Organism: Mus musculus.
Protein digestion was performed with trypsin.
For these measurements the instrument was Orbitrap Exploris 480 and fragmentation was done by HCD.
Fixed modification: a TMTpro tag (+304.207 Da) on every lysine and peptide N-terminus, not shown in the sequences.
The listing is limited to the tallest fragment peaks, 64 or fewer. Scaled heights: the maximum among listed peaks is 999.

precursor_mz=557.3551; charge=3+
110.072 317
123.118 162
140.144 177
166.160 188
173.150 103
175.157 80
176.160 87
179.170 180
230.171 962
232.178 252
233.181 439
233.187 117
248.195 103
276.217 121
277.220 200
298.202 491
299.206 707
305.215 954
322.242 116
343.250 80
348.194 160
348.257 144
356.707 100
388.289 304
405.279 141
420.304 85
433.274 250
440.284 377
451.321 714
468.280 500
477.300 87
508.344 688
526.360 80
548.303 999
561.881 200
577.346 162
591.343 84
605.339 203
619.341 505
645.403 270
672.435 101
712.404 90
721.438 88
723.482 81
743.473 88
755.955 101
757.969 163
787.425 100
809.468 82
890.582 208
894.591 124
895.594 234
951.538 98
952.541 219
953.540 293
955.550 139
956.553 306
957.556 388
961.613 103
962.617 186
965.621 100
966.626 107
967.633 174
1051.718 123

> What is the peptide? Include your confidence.
QDAPAKK, 0.99

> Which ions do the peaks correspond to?
451.321: y(1) | 1051.718: y(4) | 526.360: y(4)²⁺ | 561.881: y(5)²⁺ | 433.274: b(1) | 548.303: b(2) | 619.341: b(3) | 787.425: b(5) | 405.279: a(1) | 591.343: a(3) | 672.435: APAK internal | 305.215: whole tag

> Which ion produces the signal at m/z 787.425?
m/z 787.425 is due to b(5), that is, the first 5 residues (QDAPA), charge 1+.